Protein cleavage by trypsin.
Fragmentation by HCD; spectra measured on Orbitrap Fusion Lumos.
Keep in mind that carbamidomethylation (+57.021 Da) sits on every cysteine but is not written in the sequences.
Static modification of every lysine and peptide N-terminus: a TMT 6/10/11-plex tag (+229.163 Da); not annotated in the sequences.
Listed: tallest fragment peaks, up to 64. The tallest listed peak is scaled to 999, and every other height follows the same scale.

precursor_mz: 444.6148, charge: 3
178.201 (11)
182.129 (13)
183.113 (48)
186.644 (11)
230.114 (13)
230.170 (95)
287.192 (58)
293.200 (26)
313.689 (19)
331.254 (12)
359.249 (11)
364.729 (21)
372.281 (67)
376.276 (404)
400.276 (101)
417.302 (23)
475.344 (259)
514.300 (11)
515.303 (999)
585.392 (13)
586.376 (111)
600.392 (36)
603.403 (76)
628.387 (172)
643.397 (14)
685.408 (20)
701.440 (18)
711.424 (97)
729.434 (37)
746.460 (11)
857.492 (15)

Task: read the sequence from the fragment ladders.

Taking the precursor at m/z 444.6148 with its charge of 3+, we get a neutral mass of 1330.823 Da.

Reading the y ions from the C-terminus, with water plus a proton (19.018) as the start:
y1 376.276: +357.258 = K(+229.16)
y2 475.344: +99.068 = V
y3 603.403: +128.059 = Q
Interval from the last y ion to the full peptide (MH+): 728.43 = an open gap

Reading the b ions from the N-terminus, with a proton (1.007) as the start:
b1 287.192: +286.185 = G with the terminal +229.16
b2 400.276: +113.084 = L/I
b3 515.303: +115.027 = D
b4 628.387: +113.084 = L/I
b5 729.434: +101.047 = T
b6 857.492: +128.058 = Q
Taking water and the last b ion from MH+ leaves 456.33 = a gap, perhaps K(+229.16) + V

The match is GIDLTQVK (calculated mass 1330.823 Da). The mass differences alone cannot distinguish L from I.

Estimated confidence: firm, 99%
Fragment ions:
| m/z | ion |
|---|---|
| 376.28 | y1 |
| 475.34 | y2 |
| 603.40 | y3 |
| 287.19 | b1 |
| 400.28 | b2 |
| 515.30 | b3 |
| 628.39 | b4 |
| 729.43 | b5 |
| 857.49 | b6 |
| 359.25 | y1-NH3 |
| 585.39 | y3-H2O |
| 586.38 | y3-NH3 |
| 711.42 | b5-H2O |
| 372.28 | a2 |
| 600.39 | a4 |
| 701.44 | a5 |
| 230.11 | internal TQ |
| 230.17 | tag ion |